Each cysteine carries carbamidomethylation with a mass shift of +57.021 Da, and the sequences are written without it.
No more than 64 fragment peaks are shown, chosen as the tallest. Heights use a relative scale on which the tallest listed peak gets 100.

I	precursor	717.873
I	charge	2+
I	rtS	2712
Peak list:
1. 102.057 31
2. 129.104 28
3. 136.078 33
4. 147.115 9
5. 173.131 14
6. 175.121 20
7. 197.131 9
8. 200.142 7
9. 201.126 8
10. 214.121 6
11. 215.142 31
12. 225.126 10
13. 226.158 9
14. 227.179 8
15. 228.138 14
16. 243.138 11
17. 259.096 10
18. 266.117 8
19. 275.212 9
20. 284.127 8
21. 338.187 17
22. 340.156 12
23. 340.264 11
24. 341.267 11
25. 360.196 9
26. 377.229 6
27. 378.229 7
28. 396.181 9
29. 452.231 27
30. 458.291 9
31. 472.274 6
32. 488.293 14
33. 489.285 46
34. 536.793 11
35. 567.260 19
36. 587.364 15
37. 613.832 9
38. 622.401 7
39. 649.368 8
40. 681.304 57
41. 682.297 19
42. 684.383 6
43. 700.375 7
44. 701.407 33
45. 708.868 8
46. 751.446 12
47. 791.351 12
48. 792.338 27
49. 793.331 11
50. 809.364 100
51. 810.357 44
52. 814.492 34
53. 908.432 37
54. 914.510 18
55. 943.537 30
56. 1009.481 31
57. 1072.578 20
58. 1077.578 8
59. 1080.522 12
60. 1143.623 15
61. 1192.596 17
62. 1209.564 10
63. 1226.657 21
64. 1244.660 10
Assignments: 147.115 = y1; 275.212 = y2; 622.401 = y5; 751.446 = y6; 914.510 = y7; 1077.578 = y8; 1192.596 = y9; 243.138 = b2; 129.104 = y1-H2O; 225.126 = b2-H2O; 340.156 = b3-H2O; 102.057 = a1; 215.142 = a2; 708.868 = precursor-H2O^2; 136.078 = Y immonium
Proposed sequence: ELDYYEAYLKK
Confidence in the match: almost certain
Close rivals: none
Mods: none; Chemical formula: C68H99N13O21; Explained intensity: 21%; Protein match: ABC transporter permease subunit (RAK27_10385, A0AAW9JQU6); Species: Carnobacterium maltaromaticum; Measured neutral mass: 1433.731 Da; Order taken from the database: E1-L2, A7-L9
Looks chimeric with: KPYVVNIEEATVQNDNYR [z=3] - 175.121 = y1; 226.158 = b2; 338.187 = y2; 452.231 = y3; 488.293 = b4; 567.260 = y4; 587.364 = b5; 681.304 = y5; 701.407 = b6; 809.364 = y6; 814.492 = b7; 908.432 = y7; 943.537 = b8; 1009.481 = y8; 1072.578 = b9; 1080.522 = y9; 1143.623 = b10; 1209.564 = y10

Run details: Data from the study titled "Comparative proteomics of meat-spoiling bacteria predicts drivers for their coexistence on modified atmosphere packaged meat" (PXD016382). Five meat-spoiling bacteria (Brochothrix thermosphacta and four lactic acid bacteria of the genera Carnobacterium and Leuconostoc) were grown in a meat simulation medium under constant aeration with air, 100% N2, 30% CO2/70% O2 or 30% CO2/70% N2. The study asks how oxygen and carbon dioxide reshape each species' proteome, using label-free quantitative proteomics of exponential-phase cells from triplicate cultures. Recorded for this sample: material: bacterial cells; medium: meat simulation medium; time: exponential growth phase. Proteins were digested with trypsin. Note that the data were acquired on Q Exactive HF-X with HCD fragmentation.